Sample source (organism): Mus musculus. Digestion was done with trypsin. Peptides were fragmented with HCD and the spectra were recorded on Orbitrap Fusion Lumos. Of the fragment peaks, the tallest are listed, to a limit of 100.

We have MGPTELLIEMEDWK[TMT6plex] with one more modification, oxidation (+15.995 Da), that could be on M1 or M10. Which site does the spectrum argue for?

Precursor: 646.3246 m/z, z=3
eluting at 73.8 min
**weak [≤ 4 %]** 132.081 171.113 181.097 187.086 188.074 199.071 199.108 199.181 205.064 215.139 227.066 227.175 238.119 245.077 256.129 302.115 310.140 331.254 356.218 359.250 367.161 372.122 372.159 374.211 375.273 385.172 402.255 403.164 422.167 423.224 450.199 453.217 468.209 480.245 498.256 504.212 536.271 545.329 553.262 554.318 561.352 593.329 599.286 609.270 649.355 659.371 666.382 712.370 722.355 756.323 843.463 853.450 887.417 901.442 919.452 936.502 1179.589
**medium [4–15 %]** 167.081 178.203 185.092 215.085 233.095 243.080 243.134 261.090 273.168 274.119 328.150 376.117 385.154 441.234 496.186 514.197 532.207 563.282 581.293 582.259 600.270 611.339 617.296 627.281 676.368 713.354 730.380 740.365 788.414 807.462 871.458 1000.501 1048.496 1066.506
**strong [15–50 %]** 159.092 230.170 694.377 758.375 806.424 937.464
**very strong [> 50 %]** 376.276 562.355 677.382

site: M1 | peptide: M[Oxidation]GPTELLIEMEDWK[TMT6plex]. Ion evidence (b5 at 532.207, b7 at 758.375 and y5 at 937.464) fits M1, not M10.

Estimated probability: 99%
Ion assignments:
376.276: y1 +K[TMT6plex]
562.355: y2 +W
677.382: y3 +D
806.424: y4 +E
937.464: y5 +M
1066.506: y6 +E
1179.589: y7 +I
205.064: b2 +M[Oxidation]G
302.115: b3 +P
403.164: b4 +T
532.207: b5 +E
758.375: b7 +LL
871.458: b8 +I
1000.501: b9 +E
359.250: y1-NH3
545.329: y2-NH3
273.168: y2-NH3^2+
659.371: y3-H2O
788.414: y4-H2O
919.452: y5-H2O
1048.496: y6-H2O
581.293: y7-H2O^2+
694.377: y9-H2O^2+
238.119: b3-CH4SO
385.154: b4-H2O
468.209: b5-CH4SO
514.197: b5-H2O
627.281: b6-H2O
740.365: b7-H2O
807.462: b8-CH4SO
853.450: b8-H2O
936.502: b9-CH4SO
274.119: a3
504.212: a5
730.380: a7
843.463: a8
171.113: internal PT-CO
181.097: internal PT-H2O
199.108: internal PT
199.181: internal LL-CO
215.139: internal EL-CO
227.066: internal ED-H2O
227.175: internal LL
233.095: internal EM-CO
243.080: internal EM-H2O
243.134: internal EL
245.077: internal ED
256.129: internal GPT
261.090: internal EM
310.140: internal PTE-H2O
328.150: internal PTE
356.218: internal ELL
376.117: internal MED
385.172: internal GPTE
441.234: internal PTEL
554.318: internal PTELL
159.092: Imm-W
230.170: tag ion